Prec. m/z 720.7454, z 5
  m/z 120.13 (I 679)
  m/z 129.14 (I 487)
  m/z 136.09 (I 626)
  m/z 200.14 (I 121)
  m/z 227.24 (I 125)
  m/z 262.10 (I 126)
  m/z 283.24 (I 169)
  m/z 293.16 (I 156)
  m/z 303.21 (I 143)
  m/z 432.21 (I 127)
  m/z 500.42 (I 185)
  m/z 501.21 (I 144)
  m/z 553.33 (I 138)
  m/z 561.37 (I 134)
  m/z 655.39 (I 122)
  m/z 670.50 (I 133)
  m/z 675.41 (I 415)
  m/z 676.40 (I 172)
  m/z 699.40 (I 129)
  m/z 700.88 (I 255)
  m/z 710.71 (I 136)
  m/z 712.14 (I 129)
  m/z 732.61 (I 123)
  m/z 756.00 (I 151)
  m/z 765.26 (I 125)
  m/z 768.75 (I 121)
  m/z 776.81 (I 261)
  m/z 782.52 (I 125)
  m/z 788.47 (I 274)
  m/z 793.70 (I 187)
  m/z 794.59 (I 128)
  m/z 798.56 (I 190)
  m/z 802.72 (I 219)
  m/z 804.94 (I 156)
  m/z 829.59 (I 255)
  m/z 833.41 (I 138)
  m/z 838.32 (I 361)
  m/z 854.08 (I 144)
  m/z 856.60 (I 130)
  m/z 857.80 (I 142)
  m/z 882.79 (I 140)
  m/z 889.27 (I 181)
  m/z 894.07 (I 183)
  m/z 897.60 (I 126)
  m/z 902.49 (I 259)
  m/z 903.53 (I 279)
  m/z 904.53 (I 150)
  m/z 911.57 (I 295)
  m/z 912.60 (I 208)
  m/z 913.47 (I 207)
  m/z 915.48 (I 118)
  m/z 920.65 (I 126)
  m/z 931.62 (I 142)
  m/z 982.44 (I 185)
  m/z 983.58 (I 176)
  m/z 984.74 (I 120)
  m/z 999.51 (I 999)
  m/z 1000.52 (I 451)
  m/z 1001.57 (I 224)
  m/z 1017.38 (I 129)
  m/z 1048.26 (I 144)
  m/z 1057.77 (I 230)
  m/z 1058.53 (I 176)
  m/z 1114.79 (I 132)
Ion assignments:
303.21 y2 +QR
432.21 y3 +E
561.37 y4 +E
675.41 y5 +N
788.47 y6 +L
902.49 y7 +N
999.51 y8 +P
903.53 b8
802.72 b14^2+
838.32 b15^2+ +A
911.57 b16^2+ +F
1057.77 b18^2+ +YE
500.42 y8^2+ or b9-H2O^2+
120.13 immonium F
136.09 immonium Y
676.40 y5 M+1
904.53 b8 M+1
1000.52 y8 M+1
Plausible peptides:
1) ADAQQNKFNKDQQSAFYEILNM(+15.99)PNLNEEQR (very strong)
Modified residues: oxidation on M22 | Elemental formula: C153H235N45O54S | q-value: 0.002 | Taxon: Staphylococcus aureus

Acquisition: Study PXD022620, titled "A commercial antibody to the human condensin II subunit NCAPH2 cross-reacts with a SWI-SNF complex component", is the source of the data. Sample source (organism): Homo sapiens. Experimental condition: extract: on-bead tryptic digest of immunoprecipitate; method: Orbitrap Fusion. Enzymatic digestion was performed using trypsin. MS2 fragmentation method: HCD. The fragment scans are low resolution (about ±0.5 m/z).